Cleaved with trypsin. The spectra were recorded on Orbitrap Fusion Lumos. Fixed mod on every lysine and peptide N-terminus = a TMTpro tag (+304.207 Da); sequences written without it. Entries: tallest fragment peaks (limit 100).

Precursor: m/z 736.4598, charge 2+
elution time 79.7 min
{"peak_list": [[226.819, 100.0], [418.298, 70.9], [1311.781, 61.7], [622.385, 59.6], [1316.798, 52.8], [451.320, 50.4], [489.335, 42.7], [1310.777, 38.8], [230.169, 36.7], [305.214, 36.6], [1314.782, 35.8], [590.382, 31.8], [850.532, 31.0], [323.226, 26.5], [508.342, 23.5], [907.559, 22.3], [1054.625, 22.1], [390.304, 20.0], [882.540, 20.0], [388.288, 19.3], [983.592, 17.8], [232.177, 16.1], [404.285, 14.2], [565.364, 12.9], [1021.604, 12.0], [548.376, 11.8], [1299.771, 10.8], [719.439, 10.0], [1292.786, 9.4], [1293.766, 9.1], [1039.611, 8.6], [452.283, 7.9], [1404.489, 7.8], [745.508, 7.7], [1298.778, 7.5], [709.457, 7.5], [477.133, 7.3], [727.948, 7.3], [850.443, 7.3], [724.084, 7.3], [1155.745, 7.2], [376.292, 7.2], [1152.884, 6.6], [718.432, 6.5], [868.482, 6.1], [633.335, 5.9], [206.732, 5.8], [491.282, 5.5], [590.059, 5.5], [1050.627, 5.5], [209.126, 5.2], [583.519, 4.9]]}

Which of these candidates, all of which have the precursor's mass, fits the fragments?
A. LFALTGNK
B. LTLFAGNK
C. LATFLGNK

Option C: LATFLGNK. Compare the matched b and y ions: 8 for A, 8 for B and 12 for C.

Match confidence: near certain
Peaks accounted for: 305.214 is tag ion, 390.304 is a1, 418.298 is b1, 451.320 is y1, 489.335 is b2, 565.364 is y2, 590.382 is b3, 622.385 is y3, 718.432 is y4-NH3, 719.439 is b4-H2O, 727.948 is p-NH3++, 850.532 is b5, 882.540 is y5, 907.559 is b6, 983.592 is y6, 1021.604 is b7, 1054.625 is y7